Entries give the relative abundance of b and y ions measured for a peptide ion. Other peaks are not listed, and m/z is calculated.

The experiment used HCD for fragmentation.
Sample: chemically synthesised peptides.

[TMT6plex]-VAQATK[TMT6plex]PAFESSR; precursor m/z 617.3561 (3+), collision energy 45
175.1190[100] y1|262.1510[18] y2|329.2386[94] b1
349.1830[62] y3|400.2757[64] b2|478.2256[10] y4
528.3343[57] b3|529.3422[51] b6(2+)|575.8245[3] y8(2+)
577.8685[3] b7(2+)|599.3714[38] b4|613.3871[14] b8(2+)
625.2940[11] y5|661.8669[4] y10(2+)|686.9213[4] b9(2+)
696.3311[8] y6|700.4191[18] b5|725.8962[2] y11(2+)
751.4426[1] b10(2+)|761.4148[5] y12(2+)|793.3839[53] y7
838.4746[1] b12(2+)|1150.6418[3] y8|1251.6895[4] y9
1322.7266[5] y10|1521.8223[4] y12

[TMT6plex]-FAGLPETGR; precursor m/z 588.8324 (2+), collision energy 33
175.1190[43] y1|232.1404[7] y2|333.1881[100] y3
377.2386[46] b1|448.2757[24] b2|462.2307[1] y4
505.2972[26] b3|559.2834[27] y5|618.3813[82] b4
672.3675[4] y6|715.4340[1] b5|729.3890[16] y7
800.4261[24] y8|844.4766[29] b6|945.5243[5] b7
1002.5458[6] b8

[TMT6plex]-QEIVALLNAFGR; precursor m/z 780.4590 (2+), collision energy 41
175.1190[41] y1|232.1404[12] y2|358.2288[57] b1
379.2088[12] y3|450.2459[16] y4|487.2714[100] b2
564.2889[12] y5|600.3555[59] b3|677.3729[12] y6
699.4238[55] b4|770.4610[84] b5|790.4570[11] y7
861.4941[22] y8|883.5450[43] b6|960.5625[24] y9
996.6291[9] b7|1073.6466[21] y10|1110.6720[5] b8
1181.7091[2] b9|1202.6892[20] y11

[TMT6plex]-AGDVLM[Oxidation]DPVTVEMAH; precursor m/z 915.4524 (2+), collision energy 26
156.0768[100] y1|227.1139[42] y2|301.2073[5] b1
358.1544[26] y3|358.2288[3] b2|473.2557[29] b3
487.1969[27] y4|586.2654[10] y5|685.4082[13] b5
687.3130[14] y6|832.4436[13] b6|947.4705[72] b7
998.4612[3] y9|1044.5233[2] b8|1143.5917[23] b9
1244.6394[7] b10|1258.5806[2] y11|1343.7078[11] b11
1357.6490[6] y12|1472.7504[14] b12|1603.7909[13] b13
1674.8280[27] b14

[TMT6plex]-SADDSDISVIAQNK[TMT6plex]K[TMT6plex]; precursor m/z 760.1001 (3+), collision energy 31
317.2022[17] b1|376.2757[53] y1|388.2393[7] b2
424.2919[14] y3(2+)|488.3212[26] y4(2+)|503.2663[39] b3
523.8398[41] y5(2+)|580.3818[43] y6(2+)|618.2932[53] b4
629.9160[17] y7(2+)|673.4320[18] y8(2+)|729.9741[44] y9(2+)
733.5336[9] y2|820.3522[100] b6|831.0035[58] y11(2+)
847.5765[27] y3|888.5170[43] y12(2+)|933.4363[24] b7
946.0305[17] y13(2+)|952.0123[15] b14(2+)|975.6351[37] y4
981.5490[10] y14(2+)|1020.4683[38] b8|1046.6722[64] y5
1119.5367[36] b9|1159.7563[31] y6|1232.6207[22] b10
1303.6578[15] b11

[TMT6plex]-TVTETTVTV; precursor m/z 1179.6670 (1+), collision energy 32
331.2179[45] b1|430.2863[45] b2|531.3340[38] b3
660.3766[83] b4|761.4243[69] b5|862.4719[100] b6
961.5403[57] b7|1062.5880[22] b8

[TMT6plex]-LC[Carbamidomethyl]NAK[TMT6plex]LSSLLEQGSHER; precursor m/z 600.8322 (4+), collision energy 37
175.1190[38] y1|221.1139[5] y3(2+)|264.6299[5] y4(2+)
293.1406[8] y5(2+)|304.1616[9] y2|343.2543[12] b1
441.2205[13] y3|503.2849[11] b2|523.3151[93] b5(2+)
528.2525[9] y4|579.8571[21] b6(2+)|585.2739[53] y5
617.3278[21] b3|623.3731[32] b7(2+)|666.8891[100] b8(2+)
688.3650[5] b4|713.3325[32] y6|723.4312[50] b9(2+)
779.9732[14] b10(2+)|842.3751[43] y7|844.4945[10] b11(2+)
955.4592[13] y8|1045.6228[3] b5|1242.6073[3] y11

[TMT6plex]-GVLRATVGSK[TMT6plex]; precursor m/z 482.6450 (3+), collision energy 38
287.1917[6] b1|328.2263[23] b4(2+)|376.2757[33] y1
386.2601[31] b2|414.2687[6] b6(2+)|463.3078[23] y2
463.8029[2] b7(2+)|492.3136[4] b8(2+)|499.3441[21] b3
520.3292[100] y3|530.8375[4] y8(2+)|535.8296[6] b9(2+)
580.3716[4] y9(2+)|619.3976[31] y4|720.4453[13] y5
791.4824[15] y6

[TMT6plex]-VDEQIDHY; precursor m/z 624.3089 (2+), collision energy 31
182.0812[1] y1|319.1401[24] y2|329.2386[3] b1
434.1670[9] y3|444.2656[9] b2|533.7720[32] b7(2+)
547.2511[2] y4|573.3082[10] b3|701.3668[36] b4
804.3522[2] y6|814.4508[16] b5|919.3792[2] y7
929.4777[100] b6

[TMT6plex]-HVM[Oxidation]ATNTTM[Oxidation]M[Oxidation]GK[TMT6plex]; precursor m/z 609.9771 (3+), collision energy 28
290.6700[16] y3(2+)|307.1701[19] b3(2+)|342.6887[21] b4(2+)
364.1877[86] y4(2+)|367.2291[16] b1|376.2757[22] y1
393.2125[12] b5(2+)|414.7115[55] y5(2+)|433.2972[99] y2
450.2340[42] b6(2+)|465.2353[18] y6(2+)|500.7578[47] b7(2+)
551.2816[11] b8(2+)|580.3326[100] y3|613.3329[14] b3
624.7993[13] b9(2+)|727.3680[81] y4|785.4177[28] b5
828.4156[29] y5|899.4606[27] b6|1000.5084[23] b7
1101.5560[18] b8

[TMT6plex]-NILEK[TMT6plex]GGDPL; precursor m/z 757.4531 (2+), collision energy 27
229.1547[1] y2|457.2972[1] b2|528.8445[2] b5(2+)
585.8660[1] b7(2+)|643.3795[100] b8(2+)|691.9058[1] b9(2+)
699.4238[1] b4|815.4824[1] y6|1285.7516[1] b8

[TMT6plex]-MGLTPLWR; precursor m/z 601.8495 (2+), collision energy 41
175.1190[90] y1|361.2107[27] b1|418.2321[33] b2
474.2823[1] y3|531.3162[60] b3|571.3351[27] y4
632.3639[100] b4|672.3828[8] y5|729.4167[4] b5
785.4669[4] y6|842.4883[56] y7

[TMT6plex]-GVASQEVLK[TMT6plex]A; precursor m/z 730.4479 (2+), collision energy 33
386.2601[41] b2|447.3128[26] y2|457.2972[28] b3
544.3292[17] b4|560.3969[27] y3|659.4653[25] y4
672.3878[24] b5|685.9240[100] b9(2+)|788.5079[14] y5
801.4304[32] b6|900.4988[25] b7|916.5665[15] y6
1003.5985[23] y7|1013.5829[23] b8|1074.6356[31] y8